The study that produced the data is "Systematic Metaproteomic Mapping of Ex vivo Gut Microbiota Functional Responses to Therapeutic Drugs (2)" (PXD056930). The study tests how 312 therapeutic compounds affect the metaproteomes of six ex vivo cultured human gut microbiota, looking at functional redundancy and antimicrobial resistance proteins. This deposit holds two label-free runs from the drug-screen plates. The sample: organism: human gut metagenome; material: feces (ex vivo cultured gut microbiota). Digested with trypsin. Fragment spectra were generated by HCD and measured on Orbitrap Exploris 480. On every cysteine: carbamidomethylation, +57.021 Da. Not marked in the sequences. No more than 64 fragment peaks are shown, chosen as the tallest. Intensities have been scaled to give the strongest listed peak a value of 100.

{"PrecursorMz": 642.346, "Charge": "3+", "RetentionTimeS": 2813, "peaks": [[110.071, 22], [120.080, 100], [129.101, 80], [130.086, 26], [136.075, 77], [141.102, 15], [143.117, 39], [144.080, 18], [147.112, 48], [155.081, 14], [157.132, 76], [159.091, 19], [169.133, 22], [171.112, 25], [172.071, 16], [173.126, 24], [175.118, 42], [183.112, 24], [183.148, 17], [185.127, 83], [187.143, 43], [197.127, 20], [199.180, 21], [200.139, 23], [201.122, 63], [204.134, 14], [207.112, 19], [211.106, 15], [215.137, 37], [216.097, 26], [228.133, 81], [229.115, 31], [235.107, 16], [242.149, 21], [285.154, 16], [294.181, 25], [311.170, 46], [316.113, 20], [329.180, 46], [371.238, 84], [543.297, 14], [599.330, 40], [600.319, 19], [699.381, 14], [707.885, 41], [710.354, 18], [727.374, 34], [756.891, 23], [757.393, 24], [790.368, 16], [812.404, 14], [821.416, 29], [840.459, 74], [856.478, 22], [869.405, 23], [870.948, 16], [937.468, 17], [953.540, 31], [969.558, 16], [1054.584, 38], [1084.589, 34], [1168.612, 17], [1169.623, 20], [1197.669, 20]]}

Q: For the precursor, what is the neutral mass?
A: A neutral mass of 1924.016 Da follows from (m/z − 1.00728) × 3.

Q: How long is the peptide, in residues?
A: 17 residues long.

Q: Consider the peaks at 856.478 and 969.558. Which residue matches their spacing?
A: The distance between the peaks is 113.080, which fits the residue mass of leucine or isoleucine (L/I), 113.084.

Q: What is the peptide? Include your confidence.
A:
1. LAVEDAELDLEKIDPVR [99%]

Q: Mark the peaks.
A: a2 157.132 | y1 175.118 | b2 185.127 | int EDA 316.113 | y3 371.238 | y10(2+) 599.330 | y12(2+) 699.381 | y13(2+) 756.891 | y13(2+)+i 757.393 | y14-H2O(2+) 812.404 | y14(2+) 821.416 | y7 856.478 | y15(2+) 870.948 | y8 969.558 | y9 1084.589 | y10 1197.669
Likely also present: INTILQSAFFK/2 at m/z 641.36, with y1 147.112 | b2 228.133 | y2 294.181 | b3 329.180 | y6 727.374 | y7 840.459 | y8 953.540 | y9 1054.584